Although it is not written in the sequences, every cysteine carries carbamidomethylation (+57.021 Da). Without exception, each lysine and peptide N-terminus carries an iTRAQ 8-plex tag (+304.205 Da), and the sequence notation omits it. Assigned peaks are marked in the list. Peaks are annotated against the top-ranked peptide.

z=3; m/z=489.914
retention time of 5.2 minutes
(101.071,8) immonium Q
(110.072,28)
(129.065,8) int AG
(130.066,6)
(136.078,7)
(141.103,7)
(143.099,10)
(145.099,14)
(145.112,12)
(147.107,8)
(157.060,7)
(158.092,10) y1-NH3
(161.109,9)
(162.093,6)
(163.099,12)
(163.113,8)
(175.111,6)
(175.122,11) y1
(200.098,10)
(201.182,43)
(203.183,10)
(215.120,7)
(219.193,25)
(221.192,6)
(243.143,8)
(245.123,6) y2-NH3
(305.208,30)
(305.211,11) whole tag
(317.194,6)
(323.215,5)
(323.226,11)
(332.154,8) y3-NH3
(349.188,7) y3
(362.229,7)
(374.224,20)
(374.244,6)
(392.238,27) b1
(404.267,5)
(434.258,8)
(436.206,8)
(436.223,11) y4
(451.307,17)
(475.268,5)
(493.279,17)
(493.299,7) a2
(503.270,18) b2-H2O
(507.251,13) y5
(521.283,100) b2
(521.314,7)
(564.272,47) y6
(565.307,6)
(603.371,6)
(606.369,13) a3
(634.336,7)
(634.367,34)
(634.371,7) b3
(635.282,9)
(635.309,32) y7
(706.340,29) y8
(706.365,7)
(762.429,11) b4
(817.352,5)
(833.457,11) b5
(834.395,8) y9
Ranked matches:
1. SEIQAAGASSSR	99%
Chemical formula: C52[13C]7H102N19[15N]O23
Calculated mass: 1466.7632 Da
Share of listed intensity explained: 46%
Bond coverage: 10 of 11
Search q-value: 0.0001
Neutral mass: 1466.720 Da

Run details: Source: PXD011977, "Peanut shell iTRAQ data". Source organism: Arachis hypogaea. Sample details: run type: fraction series; material: shell; extract: high-pH reversed-phase peptide fraction; itraq channels: mixed treatment conditions. enzyme=trypsin. Run on TripleTOF 5600.